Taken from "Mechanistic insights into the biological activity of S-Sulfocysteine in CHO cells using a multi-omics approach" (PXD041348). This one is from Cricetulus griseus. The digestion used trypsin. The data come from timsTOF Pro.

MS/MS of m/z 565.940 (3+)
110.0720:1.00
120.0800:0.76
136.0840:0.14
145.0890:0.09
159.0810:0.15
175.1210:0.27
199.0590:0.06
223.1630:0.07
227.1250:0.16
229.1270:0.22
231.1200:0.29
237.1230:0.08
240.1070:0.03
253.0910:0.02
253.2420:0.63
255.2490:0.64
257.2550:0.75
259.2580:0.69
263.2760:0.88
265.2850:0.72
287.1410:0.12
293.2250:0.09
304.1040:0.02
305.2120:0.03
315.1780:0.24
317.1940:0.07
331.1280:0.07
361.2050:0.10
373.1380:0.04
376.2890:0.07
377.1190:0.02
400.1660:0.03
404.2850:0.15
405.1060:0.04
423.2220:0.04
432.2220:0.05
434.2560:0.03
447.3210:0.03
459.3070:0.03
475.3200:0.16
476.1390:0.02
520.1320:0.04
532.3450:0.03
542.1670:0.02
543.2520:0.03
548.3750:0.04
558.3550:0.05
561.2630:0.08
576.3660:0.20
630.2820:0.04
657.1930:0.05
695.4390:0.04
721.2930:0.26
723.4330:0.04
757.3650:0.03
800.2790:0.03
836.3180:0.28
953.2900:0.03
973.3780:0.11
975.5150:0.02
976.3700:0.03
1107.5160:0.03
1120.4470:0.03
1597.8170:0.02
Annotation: 110.0720 (H immonium) | 120.0800 (F immonium) | 175.1210 (y1) | 229.1270 (y2-NH3) | 305.2120 (whole tag) | 317.1940 (y3) | 376.2890 (a1) | 404.2850 (b1) | 405.1060 (int(DC[Carbamidomethyl]E)) | 432.2220 (y4) | 447.3210 (a2) | 475.3200 (b2) | 520.1320 (int(DC[Carbamidomethyl]ED)) | 542.1670 (int(HDC[Carbamidomethyl]E)) | 543.2520 (y5-H2O) | 548.3750 (a3) | 558.3550 (b3-H2O) | 561.2630 (y5) | 576.3660 (b3) | 695.4390 (a4) | 721.2930 (y6) | 723.4330 (b4) | 836.3180 (y7) | 973.3780 (y8) | 975.5150 (b6) | 1120.4470 (y9)
Candidates, best first:
#1 [TMTpro]-VATFHDC[Carbamidomethyl]EDAAR, probability 99%
Mods: a TMTpro tag on the N-terminus and carbamidomethylation on C7 | Elemental formula: C65[13C]7H111N19[15N]2O24S | Monoisotopic mass: 1694.8007 Da | Explained intensity: 39% | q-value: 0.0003 | From protein: Dolichol-phosphate mannosyltransferase subunit 3 (Dpm3, G3HC54) | Protein positions: 61-72 | Residues the ladder does not order: none